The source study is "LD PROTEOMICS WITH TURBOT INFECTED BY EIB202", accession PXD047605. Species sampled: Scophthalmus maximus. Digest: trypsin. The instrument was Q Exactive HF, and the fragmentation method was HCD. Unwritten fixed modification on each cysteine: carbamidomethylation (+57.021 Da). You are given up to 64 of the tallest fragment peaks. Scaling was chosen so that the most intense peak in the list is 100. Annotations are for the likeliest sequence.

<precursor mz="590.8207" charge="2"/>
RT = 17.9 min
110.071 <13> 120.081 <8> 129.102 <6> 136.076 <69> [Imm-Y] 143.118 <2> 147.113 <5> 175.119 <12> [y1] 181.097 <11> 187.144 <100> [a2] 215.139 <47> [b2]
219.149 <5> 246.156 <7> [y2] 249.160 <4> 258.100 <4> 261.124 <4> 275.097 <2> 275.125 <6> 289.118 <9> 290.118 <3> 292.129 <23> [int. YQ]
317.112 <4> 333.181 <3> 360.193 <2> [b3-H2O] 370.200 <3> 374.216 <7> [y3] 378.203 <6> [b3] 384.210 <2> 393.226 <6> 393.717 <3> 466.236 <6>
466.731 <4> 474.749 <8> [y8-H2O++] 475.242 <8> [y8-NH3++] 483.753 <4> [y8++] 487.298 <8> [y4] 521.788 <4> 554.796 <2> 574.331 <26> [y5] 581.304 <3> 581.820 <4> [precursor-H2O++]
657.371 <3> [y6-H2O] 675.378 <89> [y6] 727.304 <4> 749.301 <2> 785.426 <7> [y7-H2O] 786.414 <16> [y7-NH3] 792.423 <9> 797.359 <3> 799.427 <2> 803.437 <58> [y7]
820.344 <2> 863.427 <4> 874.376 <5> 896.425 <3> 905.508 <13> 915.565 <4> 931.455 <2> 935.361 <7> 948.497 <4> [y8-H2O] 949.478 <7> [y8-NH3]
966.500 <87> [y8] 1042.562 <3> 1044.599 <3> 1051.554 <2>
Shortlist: {"TLYQTSLQAR": "99%"}
Modifications: none; Molecular formula: C51H85N15O17; Backbone bonds with an ion: 8 of 9; Observed mass: 1179.627 Da; Peptide ends: one end was not made by the enzyme